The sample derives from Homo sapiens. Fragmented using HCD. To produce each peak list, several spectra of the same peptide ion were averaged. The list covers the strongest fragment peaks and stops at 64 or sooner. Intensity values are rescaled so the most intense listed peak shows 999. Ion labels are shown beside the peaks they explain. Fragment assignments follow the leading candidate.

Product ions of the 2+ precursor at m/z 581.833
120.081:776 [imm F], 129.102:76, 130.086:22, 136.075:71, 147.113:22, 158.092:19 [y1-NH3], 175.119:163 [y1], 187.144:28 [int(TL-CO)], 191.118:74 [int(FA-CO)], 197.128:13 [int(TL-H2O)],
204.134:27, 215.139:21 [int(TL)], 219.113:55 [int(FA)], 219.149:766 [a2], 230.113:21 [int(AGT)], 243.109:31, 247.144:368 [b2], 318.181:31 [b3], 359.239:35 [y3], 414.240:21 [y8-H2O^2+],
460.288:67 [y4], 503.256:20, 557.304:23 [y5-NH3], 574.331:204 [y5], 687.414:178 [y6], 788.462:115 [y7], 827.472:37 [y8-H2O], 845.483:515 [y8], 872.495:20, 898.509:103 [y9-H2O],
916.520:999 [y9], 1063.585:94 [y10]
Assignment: VFAGTLNTALR
Posterior probability: 99%
Chemical formula: C52H87N15O15
Calculated mass: 1161.6506 Da
Explained intensity: 94%
Protein match: Protein-glutamine gamma-glutamyltransferase E (TGM3, Q08188)
Residues: 275-285
Stretches of unproven order: A9-L10